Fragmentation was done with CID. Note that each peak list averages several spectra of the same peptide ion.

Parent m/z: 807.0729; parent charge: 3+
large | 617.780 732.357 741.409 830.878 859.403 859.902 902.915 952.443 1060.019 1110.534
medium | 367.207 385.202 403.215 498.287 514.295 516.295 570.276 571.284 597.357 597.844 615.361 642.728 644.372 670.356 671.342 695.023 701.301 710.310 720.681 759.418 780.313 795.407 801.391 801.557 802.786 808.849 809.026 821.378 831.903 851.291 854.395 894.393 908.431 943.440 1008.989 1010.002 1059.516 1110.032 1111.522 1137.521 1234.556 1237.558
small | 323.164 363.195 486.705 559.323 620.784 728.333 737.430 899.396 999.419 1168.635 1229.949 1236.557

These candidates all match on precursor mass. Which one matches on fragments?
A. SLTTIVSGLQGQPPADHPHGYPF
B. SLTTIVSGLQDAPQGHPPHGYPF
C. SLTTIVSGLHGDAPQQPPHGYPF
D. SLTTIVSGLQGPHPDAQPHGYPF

A

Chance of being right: 99%
Labelled peaks: 854.40 y7; 1137.52 y10; 1234.56 y11; 617.78 y11^2+; 710.31 y13^2+; 830.88 y15^2+; 859.40 y16^2+; 902.92 y17^2+; 952.44 y18^2+; 1008.99 y19^2+; 1059.52 y20^2+; 1110.03 y21^2+; 403.22 b4; 516.30 b5; 615.36 b6; 759.42 b8; 701.30 y13-18^2+; 894.39 y17-17^2+; 943.44 y18-18^2+; 385.20 b4-18; 498.29 b5-18; 597.36 b6-18; 741.41 b8-18; 1168.64 b12-17; 801.39 precursor-17^3+; 323.16 internal-QPP; 859.90 y16^2+ isotope; 1110.53 y21^2+ isotope